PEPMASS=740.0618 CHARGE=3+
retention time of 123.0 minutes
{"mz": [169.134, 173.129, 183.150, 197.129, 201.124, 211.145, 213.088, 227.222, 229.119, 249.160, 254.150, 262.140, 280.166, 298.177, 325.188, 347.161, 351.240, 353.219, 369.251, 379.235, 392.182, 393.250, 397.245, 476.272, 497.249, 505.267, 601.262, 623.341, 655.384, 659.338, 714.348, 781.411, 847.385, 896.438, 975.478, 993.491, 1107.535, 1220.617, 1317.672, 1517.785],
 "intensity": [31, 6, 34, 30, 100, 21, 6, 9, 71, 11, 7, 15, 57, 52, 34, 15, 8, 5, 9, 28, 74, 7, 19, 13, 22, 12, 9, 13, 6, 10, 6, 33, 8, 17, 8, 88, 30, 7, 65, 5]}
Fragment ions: 262.140 (y2), 476.272 (y4), 623.341 (y5), 781.411 (y7), 896.438 (y8), 993.491 (y9), 497.249 (y9++), 1107.535 (y10), 1220.617 (y11), 1317.672 (y12), 659.338 (y12++), 1517.785 (y14), 229.119 (b2), 392.182 (b3), 505.267 (b4), 975.478 (y9-H2O), 201.124 (a2), 169.134 (int PV-CO), 183.150 (int LP-CO), 197.129 (int PV), 211.145 (int LP), 213.088 (int PD), 280.166 (int PVT-H2O), 298.177 (int PVT), 325.188 (int PIN), 397.245 (int PVTV)
Sequences that fit:
#1 DIYLPVTVPINPDGTFTIDK, 99%
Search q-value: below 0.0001
Protein match: Vitellogenin 4 precursor (vtg4, A0A8M1NAN4)
Position in protein: 1326-1345
Species: Danio rerio

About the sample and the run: The sample comes from Danio rerio. The sample was digested using trypsin. Peptide fragmentation: HCD.